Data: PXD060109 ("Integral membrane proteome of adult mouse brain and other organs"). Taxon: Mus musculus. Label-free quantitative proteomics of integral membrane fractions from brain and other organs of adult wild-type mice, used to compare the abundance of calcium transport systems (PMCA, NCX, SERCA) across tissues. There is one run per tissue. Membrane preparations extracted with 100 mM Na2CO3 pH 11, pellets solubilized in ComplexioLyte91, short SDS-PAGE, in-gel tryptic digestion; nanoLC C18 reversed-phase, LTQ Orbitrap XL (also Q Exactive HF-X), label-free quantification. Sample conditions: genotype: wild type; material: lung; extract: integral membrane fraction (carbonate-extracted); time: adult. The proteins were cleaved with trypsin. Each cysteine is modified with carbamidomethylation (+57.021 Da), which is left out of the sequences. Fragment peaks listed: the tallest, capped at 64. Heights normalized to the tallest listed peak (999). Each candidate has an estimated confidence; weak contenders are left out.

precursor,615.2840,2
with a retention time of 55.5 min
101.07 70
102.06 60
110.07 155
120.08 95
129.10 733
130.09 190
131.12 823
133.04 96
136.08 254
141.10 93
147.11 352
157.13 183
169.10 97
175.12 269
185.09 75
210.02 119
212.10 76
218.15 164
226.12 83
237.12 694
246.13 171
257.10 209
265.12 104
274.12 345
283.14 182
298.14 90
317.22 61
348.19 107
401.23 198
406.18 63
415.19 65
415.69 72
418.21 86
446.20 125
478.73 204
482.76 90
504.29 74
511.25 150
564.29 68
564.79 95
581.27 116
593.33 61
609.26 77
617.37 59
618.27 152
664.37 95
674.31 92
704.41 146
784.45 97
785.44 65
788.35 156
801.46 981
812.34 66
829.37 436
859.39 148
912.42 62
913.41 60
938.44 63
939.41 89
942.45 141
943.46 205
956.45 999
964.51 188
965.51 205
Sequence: LCPANYYSNK - 0.99
Formula: C54H80N14O17S | Precursor mass error: -1.0 ppm | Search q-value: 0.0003 | Protein match: Endosome/lysosome-associated apoptosis and autophagy regulator 1 (Elapor1, A2AFS3) | Measured neutral mass: 1228.553 Da
Annotated peaks:
y1	147.11
y4	511.25
y5	674.31
y6	788.35
y7	859.39
y8	956.45
y8^2+	478.73
b2	274.12
y1-H2O	129.10
y1-NH3	130.09
y8-H2O	938.44
y8-NH3	939.41
a2	246.13
PAN internal	283.14
PANY internal	446.20
PANYY internal	609.26
immonium C(cam)	133.04
immonium Y	136.08
Likely co-fragmented peptide: TYGDKAFEVAK (2+, m/z 614.82): y2 218.15, b2 265.12, y3 317.22, y5 593.33, y6 664.37, y9 964.51